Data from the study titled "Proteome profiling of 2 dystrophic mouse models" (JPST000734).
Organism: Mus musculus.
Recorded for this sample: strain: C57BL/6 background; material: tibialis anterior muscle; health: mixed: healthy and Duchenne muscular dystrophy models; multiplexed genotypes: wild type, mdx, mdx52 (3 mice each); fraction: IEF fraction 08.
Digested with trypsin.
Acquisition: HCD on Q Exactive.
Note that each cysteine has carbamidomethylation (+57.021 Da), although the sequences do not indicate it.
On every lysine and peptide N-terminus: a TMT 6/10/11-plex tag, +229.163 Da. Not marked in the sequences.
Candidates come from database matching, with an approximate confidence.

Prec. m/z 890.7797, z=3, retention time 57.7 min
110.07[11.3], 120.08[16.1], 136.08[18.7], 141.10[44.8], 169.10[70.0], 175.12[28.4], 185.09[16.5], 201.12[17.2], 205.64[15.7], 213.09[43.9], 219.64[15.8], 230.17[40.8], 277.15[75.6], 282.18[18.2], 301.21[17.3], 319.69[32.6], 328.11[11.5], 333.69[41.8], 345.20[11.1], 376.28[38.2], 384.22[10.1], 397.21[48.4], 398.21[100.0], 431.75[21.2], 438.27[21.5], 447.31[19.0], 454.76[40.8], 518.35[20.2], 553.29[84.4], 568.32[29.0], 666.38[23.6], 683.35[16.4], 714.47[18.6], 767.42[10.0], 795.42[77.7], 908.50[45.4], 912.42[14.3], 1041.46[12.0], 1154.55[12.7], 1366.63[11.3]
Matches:
- AHDLELPALDPDLENDDFFVR	confident
Calculated mass: 2669.3176 Da
Error: -0.1 ppm
Intensity explained: 82%
Bond coverage: 13 of 20
Protein match: LIM domain only 7 (Lmo7, A0AAQ4VMW3)
Protein positions: 446-466
Order not fixed by the main ion series: P7-D10, P11-D12, N15-D16, F18-V20
Fragment annotation: 110.07 [imm H]; 120.08 [imm F]; 141.10 [int. PA-28]; 169.10 [int. PA]; 175.12 [y1]; 185.09 [int. DP-28]; 213.09 [int. DP]; 219.64 [b2^2+]; 230.17 [cleaved tag]; 277.15 [b3^2+]; 282.18 [int. LPA]; 301.21 [b1]; 328.11 [int. DPD]; 333.69 [b4^2+]; 397.21 [int. PALD]; 398.21 [b5^2+]; 438.27 [b2]; 454.76 [b6^2+]; 553.29 [b3]; 568.32 [y4]; 666.38 [b4]; 683.35 [y5]; 767.42 [a5]; 795.42 [b5]; 908.50 [b6]; 912.42 [y7]; 1041.46 [y8]; 1154.55 [y9]; 1366.63 [y11]